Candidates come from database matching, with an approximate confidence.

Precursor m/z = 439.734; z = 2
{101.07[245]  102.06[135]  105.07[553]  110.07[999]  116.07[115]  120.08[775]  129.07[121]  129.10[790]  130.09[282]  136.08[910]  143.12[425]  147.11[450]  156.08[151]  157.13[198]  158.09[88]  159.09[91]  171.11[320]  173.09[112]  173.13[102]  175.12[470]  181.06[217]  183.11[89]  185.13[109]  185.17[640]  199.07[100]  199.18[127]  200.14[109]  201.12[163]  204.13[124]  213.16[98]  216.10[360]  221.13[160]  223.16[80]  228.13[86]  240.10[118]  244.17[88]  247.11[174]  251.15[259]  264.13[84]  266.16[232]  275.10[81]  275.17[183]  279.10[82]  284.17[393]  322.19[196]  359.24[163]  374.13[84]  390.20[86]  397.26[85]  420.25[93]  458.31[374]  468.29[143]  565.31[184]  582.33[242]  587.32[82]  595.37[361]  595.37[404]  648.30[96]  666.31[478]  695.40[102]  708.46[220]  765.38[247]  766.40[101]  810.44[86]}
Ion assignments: 129.10 y1-H2O | 120.08 imm(F) | 185.17 a2 | 666.31 y6 | 147.11 y1 | 130.09 y1-NH3 | 765.38 y7 | 275.17 y3 | 102.06 imm(E) | 204.13 y2 | 213.16 b2 | 648.30 y6-H2O | 390.20 y4
Possible identities:
  LVEFDAGK - 99%
Modified residues: none
Molecular formula: C40H63N9O13
Theoretical neutral mass: 877.4545 Da
Matched intensity: 29%
Bonds covered: 6 of 7

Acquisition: Enzyme: trypsin. The experiment used Orbitrap Fusion as its mass spectrometer. Note that fragments of known charge are reported as if singly charged.